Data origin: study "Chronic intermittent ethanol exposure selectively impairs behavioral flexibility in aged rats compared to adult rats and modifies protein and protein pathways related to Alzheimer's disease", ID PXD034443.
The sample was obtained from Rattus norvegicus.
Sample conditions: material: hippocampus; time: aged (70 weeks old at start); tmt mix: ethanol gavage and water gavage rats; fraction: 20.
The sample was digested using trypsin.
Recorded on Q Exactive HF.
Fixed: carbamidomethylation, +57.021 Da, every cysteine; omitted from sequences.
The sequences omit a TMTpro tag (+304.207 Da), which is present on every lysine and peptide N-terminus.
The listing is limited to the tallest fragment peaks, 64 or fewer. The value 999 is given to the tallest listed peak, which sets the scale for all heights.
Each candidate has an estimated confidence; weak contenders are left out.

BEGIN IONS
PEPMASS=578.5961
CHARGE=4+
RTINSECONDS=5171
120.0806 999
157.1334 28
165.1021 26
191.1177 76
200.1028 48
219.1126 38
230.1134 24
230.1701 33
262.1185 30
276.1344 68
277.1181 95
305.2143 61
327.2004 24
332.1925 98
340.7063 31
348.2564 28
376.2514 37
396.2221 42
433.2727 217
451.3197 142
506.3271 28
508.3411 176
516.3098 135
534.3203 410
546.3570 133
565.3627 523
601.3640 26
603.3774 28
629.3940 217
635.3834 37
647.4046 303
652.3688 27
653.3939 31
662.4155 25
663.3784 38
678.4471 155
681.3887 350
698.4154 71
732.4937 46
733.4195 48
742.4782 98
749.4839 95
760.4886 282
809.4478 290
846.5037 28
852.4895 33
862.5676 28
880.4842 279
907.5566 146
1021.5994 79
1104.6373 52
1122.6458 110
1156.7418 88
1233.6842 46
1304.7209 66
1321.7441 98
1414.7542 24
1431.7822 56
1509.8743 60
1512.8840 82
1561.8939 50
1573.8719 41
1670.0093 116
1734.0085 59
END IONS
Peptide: QLTIFNTQAQIAIGGK [0.99]
Share of listed intensity explained: 58%
Cleavages seen: 14 of 15
Annotated peaks: y1 = 451.3197; y2 = 508.3411; y3 = 565.3627; y4 = 678.4471; y5 = 749.4839; y6 = 862.5676; b1 = 433.2727; b2 = 546.3570; b3 = 647.4046; b4 = 760.4886; b5 = 907.5566; b6 = 1021.5994; b7 = 1122.6458; b9 = 1321.7441; b3-H2O = 629.3940; b4-H2O = 742.4782; b7-H2O = 1104.6373; b8-NH3 = 1233.6842; b9-NH3 = 1304.7209; b10-H2O = 1431.7822; a4 = 732.4937; QA internal = 200.1028; TQ internal = 230.1134; FN internal = 262.1185; imm(F) = 120.0806; intact tag = 305.2143